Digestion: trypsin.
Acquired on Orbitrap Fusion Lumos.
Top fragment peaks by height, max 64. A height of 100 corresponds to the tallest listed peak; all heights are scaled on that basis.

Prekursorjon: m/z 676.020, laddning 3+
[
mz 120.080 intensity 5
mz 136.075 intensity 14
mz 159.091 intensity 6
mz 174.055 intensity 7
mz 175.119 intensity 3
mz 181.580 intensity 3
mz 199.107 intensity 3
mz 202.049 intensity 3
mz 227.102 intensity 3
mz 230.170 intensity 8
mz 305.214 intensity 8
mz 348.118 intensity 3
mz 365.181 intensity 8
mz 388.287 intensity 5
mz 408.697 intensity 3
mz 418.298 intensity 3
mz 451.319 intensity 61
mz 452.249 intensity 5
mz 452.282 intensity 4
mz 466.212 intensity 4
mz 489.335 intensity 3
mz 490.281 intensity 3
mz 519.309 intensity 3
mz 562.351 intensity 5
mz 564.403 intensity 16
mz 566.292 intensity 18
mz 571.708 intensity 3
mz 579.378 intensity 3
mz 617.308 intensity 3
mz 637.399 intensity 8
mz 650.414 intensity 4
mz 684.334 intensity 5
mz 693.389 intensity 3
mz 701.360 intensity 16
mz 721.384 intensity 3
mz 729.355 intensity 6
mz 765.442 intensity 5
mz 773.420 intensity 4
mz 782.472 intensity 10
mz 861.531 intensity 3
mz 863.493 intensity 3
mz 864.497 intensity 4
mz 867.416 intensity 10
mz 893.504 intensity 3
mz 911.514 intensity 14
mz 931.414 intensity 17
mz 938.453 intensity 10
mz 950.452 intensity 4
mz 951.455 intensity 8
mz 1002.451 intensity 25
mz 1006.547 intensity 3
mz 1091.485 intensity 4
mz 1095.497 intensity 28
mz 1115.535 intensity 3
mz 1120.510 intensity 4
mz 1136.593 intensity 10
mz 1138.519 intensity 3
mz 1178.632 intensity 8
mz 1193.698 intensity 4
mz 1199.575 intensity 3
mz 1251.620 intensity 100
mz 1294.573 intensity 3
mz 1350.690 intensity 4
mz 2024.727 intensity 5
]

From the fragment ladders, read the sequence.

Charge 3+ and m/z 676.020 put the neutral mass of the precursor at 2025.038 Da.

y series read C-terminus first; origin at water plus a proton (19.018):
y1 451.319: +432.301 = K(+304.21)
y2 564.403: +113.084 = L/I
y(n) 782.472: +218.069 = maybe A + M(+15.99), or M + S; order not shown
y(n) 911.514: +129.042 = E
Gap between the last y ion and the whole peptide (MH+): 1114.53 = residues left unassigned

The b-ion series, read from the N-terminus, with a start of 1.007 (one proton):
b1 452.249: +451.242 = M(+15.99) with the terminal +304.21
b2 566.292: +114.043 = N
b3 729.355: +163.063 = Y
b5 931.414: +202.059 = maybe A + M, or D + S; order not shown
b6 1002.451: +71.037 = A
b7 1115.535: +113.084 = L/I

That gives (+304.21)-M(+15.99)NY{202.059}ALE{218.069}LK(+304.21); these steps do not settle the rest. Leu and Ile weigh the same, so both are written L.

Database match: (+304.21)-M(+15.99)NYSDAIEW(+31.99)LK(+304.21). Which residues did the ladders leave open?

The gap of 202.059 is SD, calculated 202.059.
The gap of 218.069 is W(+31.99), calculated 218.069.
Total: 2025.037 Da calculated, 2025.038 Da from the precursor.

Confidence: 90%
Ions assigned:
451.319: y1
1002.451: b6
566.292: b2
931.414: b5
701.360: a3
564.403: y2
911.514: y4
136.075: imm. Y
782.472: y3
938.453: b6-CH4SO
867.416: b5-CH4SO
305.214: cleaved tag
159.091: imm. W
729.355: b3
765.442: y3-NH3
452.249: b1
893.504: y4-H2O
1115.535: b7